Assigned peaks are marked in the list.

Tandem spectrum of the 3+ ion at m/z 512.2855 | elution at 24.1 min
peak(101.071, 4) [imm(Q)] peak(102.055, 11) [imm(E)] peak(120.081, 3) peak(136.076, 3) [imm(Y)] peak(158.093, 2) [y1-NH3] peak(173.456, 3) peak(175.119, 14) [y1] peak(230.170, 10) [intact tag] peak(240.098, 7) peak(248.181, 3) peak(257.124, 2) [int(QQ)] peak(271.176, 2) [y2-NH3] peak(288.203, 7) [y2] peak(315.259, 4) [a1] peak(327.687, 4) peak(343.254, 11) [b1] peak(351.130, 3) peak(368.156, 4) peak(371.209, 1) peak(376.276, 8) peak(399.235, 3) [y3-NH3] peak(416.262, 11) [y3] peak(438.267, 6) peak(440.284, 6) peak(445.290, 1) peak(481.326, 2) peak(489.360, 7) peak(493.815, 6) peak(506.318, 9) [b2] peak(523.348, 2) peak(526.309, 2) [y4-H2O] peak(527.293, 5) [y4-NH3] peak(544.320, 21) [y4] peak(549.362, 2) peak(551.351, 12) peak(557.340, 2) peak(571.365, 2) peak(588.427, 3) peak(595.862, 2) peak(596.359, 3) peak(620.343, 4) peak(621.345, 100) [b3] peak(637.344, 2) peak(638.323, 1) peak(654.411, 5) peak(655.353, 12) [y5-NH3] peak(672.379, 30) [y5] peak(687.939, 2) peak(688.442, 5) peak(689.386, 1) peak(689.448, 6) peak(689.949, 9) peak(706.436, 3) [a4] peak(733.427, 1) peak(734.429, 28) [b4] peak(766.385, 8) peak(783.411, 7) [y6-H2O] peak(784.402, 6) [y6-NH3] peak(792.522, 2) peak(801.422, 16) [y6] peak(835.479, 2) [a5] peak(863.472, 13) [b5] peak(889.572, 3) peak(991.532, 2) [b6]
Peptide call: [TMT6plex]-LYDIEQQQIR (0.99)
Mods: a TMT 6/10/11-plex tag on the N-terminus
Elemental formula: C65[13C]4H112N17[15N]O21
Explained intensity: 70%
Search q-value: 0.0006
From protein: Lambda-crystallin homolog (CRYL1, Q9Y2S2)
Location: 34-43
Measured neutral mass: 1533.835 Da

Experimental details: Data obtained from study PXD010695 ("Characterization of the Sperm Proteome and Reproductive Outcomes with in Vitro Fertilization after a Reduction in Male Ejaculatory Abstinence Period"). Species of origin: Homo sapiens. The protein sample was treated with trypsin for digestion. These are HCD spectra acquired on Orbitrap Fusion.